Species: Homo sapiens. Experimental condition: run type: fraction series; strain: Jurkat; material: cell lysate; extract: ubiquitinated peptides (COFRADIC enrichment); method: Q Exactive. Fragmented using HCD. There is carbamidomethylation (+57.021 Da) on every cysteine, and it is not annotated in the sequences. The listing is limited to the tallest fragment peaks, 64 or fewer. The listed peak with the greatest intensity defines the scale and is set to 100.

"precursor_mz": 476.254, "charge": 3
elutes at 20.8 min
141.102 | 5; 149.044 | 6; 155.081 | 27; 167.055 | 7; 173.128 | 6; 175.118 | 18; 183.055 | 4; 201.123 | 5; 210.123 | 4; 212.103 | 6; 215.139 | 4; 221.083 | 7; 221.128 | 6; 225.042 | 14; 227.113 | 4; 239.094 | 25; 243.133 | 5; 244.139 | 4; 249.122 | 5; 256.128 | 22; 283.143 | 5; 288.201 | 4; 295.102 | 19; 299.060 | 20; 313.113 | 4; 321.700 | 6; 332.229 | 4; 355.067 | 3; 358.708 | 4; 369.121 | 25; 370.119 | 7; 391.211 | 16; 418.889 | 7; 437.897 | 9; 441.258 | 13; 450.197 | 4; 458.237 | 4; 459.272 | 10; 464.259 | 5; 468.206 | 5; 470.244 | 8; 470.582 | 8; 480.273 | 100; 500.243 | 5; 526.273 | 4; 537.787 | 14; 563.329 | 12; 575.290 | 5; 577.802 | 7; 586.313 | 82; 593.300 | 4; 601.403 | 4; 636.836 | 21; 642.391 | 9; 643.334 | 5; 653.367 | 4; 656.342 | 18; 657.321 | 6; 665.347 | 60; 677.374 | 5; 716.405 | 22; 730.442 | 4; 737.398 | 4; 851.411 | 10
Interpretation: PGTPDSRPPFLSR (99%)
Modified residues: none
Chemical formula: C63H99N19O19
Theoretical neutral mass: 1425.7365 Da
Matched intensity: 58%
Bonds covered: 7 of 12
Peaks accounted for:
175.118 y1+
716.405 y6+
358.708 y6++
480.273 y8++
537.787 y9++
586.313 y10++
391.211 y10+++
636.836 y11++
665.347 y12++
155.081 b2+
256.128 b3+
468.206 b5+
244.139 y2-H2O+
577.802 y10-NH3++
656.342 y12-H2O++
450.197 b5-H2O+
470.244 precursor-H2O+++
173.128 int LS-CO
201.123 int LS
470.582 precursor-H2O+++ isotope